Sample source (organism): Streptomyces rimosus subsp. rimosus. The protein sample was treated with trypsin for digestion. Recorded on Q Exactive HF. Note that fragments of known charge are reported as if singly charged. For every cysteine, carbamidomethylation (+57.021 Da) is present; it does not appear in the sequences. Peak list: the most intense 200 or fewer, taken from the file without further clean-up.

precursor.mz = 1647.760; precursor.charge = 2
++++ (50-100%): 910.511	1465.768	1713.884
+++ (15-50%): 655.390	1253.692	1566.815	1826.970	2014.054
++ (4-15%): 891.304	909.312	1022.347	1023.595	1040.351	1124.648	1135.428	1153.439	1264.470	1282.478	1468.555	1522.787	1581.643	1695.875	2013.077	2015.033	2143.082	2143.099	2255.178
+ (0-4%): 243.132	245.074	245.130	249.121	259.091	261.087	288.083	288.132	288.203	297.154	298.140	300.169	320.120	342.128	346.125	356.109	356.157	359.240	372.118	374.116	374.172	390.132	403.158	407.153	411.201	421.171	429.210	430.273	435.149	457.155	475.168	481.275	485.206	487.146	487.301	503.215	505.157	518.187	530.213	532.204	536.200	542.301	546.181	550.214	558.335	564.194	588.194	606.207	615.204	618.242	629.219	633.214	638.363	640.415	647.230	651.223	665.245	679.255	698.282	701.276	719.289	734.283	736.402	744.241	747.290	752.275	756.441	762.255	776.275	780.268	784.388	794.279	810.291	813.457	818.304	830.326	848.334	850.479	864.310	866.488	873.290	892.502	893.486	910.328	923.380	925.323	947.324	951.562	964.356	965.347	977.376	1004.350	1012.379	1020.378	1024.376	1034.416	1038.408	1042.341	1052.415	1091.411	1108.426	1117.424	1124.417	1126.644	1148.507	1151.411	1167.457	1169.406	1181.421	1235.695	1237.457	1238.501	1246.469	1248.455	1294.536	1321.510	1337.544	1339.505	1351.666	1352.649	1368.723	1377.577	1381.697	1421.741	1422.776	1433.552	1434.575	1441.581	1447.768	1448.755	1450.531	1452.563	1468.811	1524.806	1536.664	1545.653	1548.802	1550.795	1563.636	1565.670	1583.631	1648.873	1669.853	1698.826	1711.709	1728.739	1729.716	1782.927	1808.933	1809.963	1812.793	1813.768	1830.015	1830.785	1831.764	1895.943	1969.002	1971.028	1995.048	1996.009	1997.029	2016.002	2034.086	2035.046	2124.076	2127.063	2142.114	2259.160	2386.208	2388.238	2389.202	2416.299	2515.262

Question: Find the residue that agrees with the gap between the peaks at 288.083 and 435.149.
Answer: The interval measures 147.066 and matches phenylalanine (F), residue mass 147.068.

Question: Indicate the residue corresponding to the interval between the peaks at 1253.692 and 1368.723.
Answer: The gap equals 115.031 and corresponds to aspartate (D), which has a residue mass of 115.027.

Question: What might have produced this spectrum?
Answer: DDGFTDEEMLEWLFTPDETLPGTPAQALR
Certainty: 99%
Alternatives: none

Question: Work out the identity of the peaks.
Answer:
243.132,int(LE)
245.130,int(ML)
249.121,int(FT)
259.091,int(EE)
288.083,b3
288.203,y2
297.154,int(PAQ)
300.169,int(WL)
342.128,int(PDE)
346.125,int(TDE)
359.240,y3
390.132,int(EEM)
421.171,int(DGFT)
435.149,b4
475.168,int(TDEE)
481.275,int(PAQAL)
487.301,y4
503.215,int(EEML)
505.157,int(DEEM)
518.187,b5-H2O
536.200,b5
542.301,int(LEWL)
558.335,y5
633.214,b6-H2O
638.363,y6-NH3
651.223,b6
655.390,y6
752.275,a7
756.441,y7
762.255,b7-H2O
780.268,b7
813.457,y8
891.304,b8-H2O
892.502,y9-H2O
893.486,y9-NH3
909.312,b8
910.511,y9
1022.347,b9-H2O
1023.595,y10
1040.351,b9
1124.648,y11
1135.428,b10-H2O
1153.439,b10
1253.692,y12
1264.470,b11-H2O
1282.478,b11
1368.723,y13
1447.768,y14-H2O
1448.755,y14-NH3
1465.768,y14
1468.555,b12
1548.802,y15-H2O
1563.636,b13-H2O
1566.815,y15
1581.643,b13
1695.875,y16-H2O
1713.884,y16
1826.970,y17
1995.048,y18-H2O
1996.009,y18-NH3
1997.029,y18-NH3 M+1
2124.076,y19-H2O
2142.114,y19
2255.178,y20
2386.208,y21
2515.262,y22